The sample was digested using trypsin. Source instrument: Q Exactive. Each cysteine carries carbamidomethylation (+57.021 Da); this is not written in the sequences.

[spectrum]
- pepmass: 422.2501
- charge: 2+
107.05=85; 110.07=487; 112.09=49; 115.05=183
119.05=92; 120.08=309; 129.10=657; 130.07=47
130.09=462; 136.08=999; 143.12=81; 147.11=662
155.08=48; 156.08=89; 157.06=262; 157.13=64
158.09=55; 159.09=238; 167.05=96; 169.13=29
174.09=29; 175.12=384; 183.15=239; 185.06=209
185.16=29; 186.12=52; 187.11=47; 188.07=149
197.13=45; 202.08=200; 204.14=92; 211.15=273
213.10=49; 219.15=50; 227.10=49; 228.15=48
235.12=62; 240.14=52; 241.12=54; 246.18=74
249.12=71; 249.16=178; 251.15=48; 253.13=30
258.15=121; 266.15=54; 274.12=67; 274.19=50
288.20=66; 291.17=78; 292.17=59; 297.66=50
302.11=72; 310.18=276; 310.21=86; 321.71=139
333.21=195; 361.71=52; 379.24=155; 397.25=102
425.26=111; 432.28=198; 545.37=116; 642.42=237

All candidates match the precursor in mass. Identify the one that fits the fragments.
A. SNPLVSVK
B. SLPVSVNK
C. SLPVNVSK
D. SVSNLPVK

Option A, SNPLVSVK. b and y ions matched to peaks: 8 for A, 2 for B, 3 for C and 3 for D.

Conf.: almost certain
Peak labels: 129.10 [y(1)-18] | 130.09 [y(1)-17] | 147.11 [y(1)] | 174.09 [a(2)] | 185.06 [b(2)-17] | 202.08 [b(2)] | 246.18 [y(2)] | 310.21 [int. PLV] | 321.71 [y(6)^2] | 333.21 [y(3)] | 397.25 [int. PLVS] | 432.28 [y(4)] | 545.37 [y(5)] | 642.42 [y(6)]